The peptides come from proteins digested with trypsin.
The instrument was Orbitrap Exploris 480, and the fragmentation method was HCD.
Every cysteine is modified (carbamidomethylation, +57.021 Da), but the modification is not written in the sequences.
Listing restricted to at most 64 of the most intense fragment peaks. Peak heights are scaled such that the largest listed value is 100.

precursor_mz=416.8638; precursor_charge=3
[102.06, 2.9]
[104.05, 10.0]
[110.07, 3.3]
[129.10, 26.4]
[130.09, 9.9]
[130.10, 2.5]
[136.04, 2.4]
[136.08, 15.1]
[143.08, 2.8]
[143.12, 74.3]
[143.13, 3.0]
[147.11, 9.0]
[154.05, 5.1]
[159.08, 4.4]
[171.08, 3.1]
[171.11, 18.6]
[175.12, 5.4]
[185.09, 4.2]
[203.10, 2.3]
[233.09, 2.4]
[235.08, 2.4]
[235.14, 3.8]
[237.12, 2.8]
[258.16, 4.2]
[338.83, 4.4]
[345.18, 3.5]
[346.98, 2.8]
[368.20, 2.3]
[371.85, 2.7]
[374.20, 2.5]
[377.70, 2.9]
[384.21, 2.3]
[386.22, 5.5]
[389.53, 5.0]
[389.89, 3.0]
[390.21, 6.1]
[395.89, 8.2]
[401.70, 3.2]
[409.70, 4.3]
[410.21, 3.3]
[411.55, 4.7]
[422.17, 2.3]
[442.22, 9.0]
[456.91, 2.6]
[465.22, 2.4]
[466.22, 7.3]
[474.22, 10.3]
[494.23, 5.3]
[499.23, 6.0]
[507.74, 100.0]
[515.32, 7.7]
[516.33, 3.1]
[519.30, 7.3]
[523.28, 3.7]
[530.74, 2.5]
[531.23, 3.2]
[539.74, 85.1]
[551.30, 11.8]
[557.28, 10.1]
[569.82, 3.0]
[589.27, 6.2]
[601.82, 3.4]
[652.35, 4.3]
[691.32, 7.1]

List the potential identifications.
AVMEEM(+15.99)RPNR
ID confidence: 0.95

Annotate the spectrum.
102.06 [immonium E] | 104.05 [immonium M] | 143.12 [a2] | 171.11 [b2] | 175.12 [y1] | 345.18 [y5^2] | 377.70 [y6-CH4SO^2] | 386.22 [y3] | 409.70 [y6^2] | 442.22 [y7-CH4SO^2] | 465.22 [y7-H2O^2] | 474.22 [y7^2] | 507.74 [y8-CH4SO^2] | 530.74 [y8-H2O^2] | 531.23 [y8-NH3^2] | 539.74 [y8^2] | 557.28 [y9-CH4SO^2] | 589.27 [y9^2]

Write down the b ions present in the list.
b2.